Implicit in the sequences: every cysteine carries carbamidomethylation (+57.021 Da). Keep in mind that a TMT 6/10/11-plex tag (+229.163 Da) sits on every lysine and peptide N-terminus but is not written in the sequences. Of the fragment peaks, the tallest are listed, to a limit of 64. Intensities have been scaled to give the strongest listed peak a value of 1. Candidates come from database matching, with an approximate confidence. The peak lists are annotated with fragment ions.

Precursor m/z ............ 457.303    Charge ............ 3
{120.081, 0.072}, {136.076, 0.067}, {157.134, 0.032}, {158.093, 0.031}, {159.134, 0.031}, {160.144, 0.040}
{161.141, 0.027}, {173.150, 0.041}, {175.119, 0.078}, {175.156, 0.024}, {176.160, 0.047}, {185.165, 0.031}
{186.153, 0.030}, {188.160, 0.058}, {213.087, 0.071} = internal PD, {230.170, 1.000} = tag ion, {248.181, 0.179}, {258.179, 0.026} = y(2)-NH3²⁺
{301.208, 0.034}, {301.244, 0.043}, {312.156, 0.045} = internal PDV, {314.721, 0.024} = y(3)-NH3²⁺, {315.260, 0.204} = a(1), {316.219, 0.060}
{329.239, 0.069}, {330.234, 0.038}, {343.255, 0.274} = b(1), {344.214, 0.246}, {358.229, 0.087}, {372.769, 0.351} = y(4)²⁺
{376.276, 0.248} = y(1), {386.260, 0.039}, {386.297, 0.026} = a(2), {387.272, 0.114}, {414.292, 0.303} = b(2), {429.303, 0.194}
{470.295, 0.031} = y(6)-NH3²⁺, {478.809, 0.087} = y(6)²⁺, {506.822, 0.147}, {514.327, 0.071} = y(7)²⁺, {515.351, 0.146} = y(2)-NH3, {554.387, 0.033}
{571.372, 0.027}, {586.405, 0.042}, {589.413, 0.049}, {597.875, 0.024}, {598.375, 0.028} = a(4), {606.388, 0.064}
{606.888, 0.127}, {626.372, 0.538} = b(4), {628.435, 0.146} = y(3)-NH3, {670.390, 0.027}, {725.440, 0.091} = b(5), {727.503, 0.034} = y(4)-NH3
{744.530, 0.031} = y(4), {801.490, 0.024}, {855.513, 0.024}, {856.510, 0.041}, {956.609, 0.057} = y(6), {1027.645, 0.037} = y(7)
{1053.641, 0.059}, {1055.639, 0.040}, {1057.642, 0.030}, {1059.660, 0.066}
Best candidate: IAPDVLRK (prob. 99%)
Modified residues: only the fixed ones
Molecular formula: C57[13C]8H114N14[15N]2O15
Monoisotopic mass: 1368.8859 Da
Explained intensity: 60%
Cleavages seen: 5 of 7
Neutral mass: 1368.887 Da

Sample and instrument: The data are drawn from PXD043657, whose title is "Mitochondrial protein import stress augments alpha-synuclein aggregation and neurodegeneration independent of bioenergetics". Biological source: Mus musculus. Experimental condition: material: spinal cord, Triton X-100 insoluble fraction; extract: 0.5% Triton X-100 insoluble fraction. The proteins underwent trypsin digestion. The peptides were measured on Orbitrap Fusion Lumos.